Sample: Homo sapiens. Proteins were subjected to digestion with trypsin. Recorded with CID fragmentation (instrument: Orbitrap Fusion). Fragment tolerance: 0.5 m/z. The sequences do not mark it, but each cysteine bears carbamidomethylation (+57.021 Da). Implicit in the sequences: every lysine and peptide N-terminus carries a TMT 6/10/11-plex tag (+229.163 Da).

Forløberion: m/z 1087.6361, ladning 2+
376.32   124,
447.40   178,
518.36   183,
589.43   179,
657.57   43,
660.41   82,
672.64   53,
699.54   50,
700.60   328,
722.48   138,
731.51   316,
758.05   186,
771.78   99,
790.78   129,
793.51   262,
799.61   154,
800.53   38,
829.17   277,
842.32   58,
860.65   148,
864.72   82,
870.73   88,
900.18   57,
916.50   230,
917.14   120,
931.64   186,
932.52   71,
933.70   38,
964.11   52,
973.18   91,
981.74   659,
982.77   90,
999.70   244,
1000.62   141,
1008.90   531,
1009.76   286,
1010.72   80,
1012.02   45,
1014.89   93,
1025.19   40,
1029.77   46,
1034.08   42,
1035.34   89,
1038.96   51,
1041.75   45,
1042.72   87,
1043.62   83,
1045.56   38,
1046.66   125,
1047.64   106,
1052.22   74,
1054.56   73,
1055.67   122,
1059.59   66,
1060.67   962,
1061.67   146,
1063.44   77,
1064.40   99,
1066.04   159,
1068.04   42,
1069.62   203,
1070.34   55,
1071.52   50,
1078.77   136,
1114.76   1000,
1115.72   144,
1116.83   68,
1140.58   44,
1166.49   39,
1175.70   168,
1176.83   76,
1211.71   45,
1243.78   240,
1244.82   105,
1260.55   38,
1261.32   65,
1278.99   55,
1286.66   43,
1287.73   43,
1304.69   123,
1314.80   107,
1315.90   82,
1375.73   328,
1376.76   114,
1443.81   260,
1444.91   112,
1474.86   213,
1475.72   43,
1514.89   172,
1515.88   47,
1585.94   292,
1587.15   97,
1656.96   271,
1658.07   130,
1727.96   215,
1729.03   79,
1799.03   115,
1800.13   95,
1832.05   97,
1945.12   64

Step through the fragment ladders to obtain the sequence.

Converting the precursor at m/z 1087.6361 (2+) to neutral mass gives 2173.258 Da.

We read the y series from the C-terminus, starting from water plus a proton (19.018):
y1 376.32: +357.30 = K(+229.16)
y2 447.40: +71.08 = A
y3 518.36: +70.96 = A
y4 589.43: +71.07 = A
y5 660.41: +70.98 = A
y6 731.51: +71.10 = A
y7 860.65: +129.14 = E
y8 931.64: +70.99 = A
y9 1060.67: +129.03 = E
y10 1175.70: +115.03 = D
y11 1304.69: +128.99 = E
y12 1375.73: +71.04 = A
y13 1474.86: +99.13 = V
y14 1832.05: +357.19 = K(+229.16)
From the last y ion to the intact peptide (MH+): 342.21 = L/I with the terminal +229.16

From the N-terminus, the b series, with one proton (1.007) as its origin:
b2 700.60: +699.59 = perhaps K(+229.16) + L/I, after taking off the terminal +229.16 (order unknown)
b3 799.61: +99.01 = V
b4 870.73: +71.12 = A
b5 999.70: +128.97 = E
b6 1114.76: +115.06 = D
b7 1243.78: +129.02 = E
b8 1314.80: +71.02 = A
b9 1443.81: +129.01 = E
b10 1514.89: +71.08 = A
b11 1585.94: +71.05 = A
b12 1656.96: +71.02 = A
b13 1727.96: +71.00 = A
b14 1799.03: +71.07 = A
End of the b ladder to MH+ - H2O: 357.22 = K(+229.16)

The peptide comes out as IKVAEDEAEAAAAAK, calculated mass 2173.256 Da. These steps cannot tell L from I.

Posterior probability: 0.99
Annotated peaks: y(1)+ +K 376.32 | y(2)+ +A 447.40 | y(3)+ +A 518.36 | y(4)+ +A 589.43 | y(5)+ +A 660.41 | y(6)+ +A 731.51 | y(7)+ +E 860.65 | y(8)+ +A 931.64 | y(9)+ +E 1060.67 | y(10)+ +D 1175.70 | y(11)+ +E 1304.69 | y(12)+ +A 1375.73 | y(13)+ +V 1474.86 | y(14)+ +K 1832.05 | y(14)++ 916.50 | b(2)+ +IK 700.60 | b(3)+ +V 799.61 | b(4)+ +A 870.73 | b(5)+ +E 999.70 | b(6)+ +D 1114.76 | b(7)+ +E 1243.78 | b(8)+ +A 1314.80 | b(9)+ +E 1443.81 | b(9)++ 722.48 | b(10)+ +A 1514.89 | b(10)++ 758.05 | b(11)+ +A 1585.94 | b(11)++ 793.51 | b(12)+ +A 1656.96 | b(12)++ 829.17 | b(13)+ +A 1727.96 | b(13)++ 864.72 | b(14)+ +A 1799.03 | b(14)++ 900.18 | y(11)-H2O+ 1286.66 | b(5)-H2O+ 981.74 | a(2)+ 672.64 | precursor-H2O++ 1078.77 | b(3)+ 13C 800.53 | y(8)+ 13C 932.52 | b(5)+ 13C 1000.62 | y(9)+ 13C 1061.67 | b(6)+ 13C 1115.72 | y(10)+ 13C 1176.83 | b(7)+ 13C 1244.82 | b(8)+ 13C 1315.90 | y(12)+ 13C 1376.76 | b(9)+ 13C 1444.91 | y(13)+ 13C 1475.72 | b(10)+ 13C 1515.88 | b(12)+ 13C 1658.07 | b(13)+ 13C 1729.03 | b(14)+ 13C 1800.13